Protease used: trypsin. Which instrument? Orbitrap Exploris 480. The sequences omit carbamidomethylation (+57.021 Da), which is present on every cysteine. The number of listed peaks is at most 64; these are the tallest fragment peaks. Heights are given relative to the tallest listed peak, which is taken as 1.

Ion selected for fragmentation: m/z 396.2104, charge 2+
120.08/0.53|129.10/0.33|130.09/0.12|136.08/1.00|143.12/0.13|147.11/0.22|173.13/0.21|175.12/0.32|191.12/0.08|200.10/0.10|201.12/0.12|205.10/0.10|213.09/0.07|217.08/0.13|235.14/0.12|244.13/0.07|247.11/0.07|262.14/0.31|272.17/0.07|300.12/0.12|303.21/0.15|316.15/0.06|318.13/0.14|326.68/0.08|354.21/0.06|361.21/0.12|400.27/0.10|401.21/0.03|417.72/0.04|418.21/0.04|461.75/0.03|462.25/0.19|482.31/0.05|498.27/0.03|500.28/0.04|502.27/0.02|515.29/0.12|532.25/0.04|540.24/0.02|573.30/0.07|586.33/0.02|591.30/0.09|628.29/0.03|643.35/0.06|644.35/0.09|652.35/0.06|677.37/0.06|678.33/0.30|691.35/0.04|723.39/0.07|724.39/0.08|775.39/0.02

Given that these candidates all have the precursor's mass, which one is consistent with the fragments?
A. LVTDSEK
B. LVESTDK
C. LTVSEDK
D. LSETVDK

D = LSETVDK. Matched b and y ions per candidate: 2 for A, 3 for B, 3 for C and 7 for D.

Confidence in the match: near certain
Assigned peaks: [(147.11, "y1"), (262.14, "y2"), (361.21, "y3"), (462.25, "y4"), (591.30, "y5"), (678.33, "y6"), (201.12, "b2"), (129.10, "y1-H2O"), (130.09, "y1-NH3"), (244.13, "y2-H2O"), (173.13, "a2"), (300.12, "int(SET-H2O)"), (316.15, "int(TVD)"), (318.13, "int(SET)")]
Further peaks fit a co-eluting peptide: YVAQAHDKPR (3+), giving y1 175.12, y2 272.17, y3 400.27, y4 515.29, y5 652.35, y6 723.39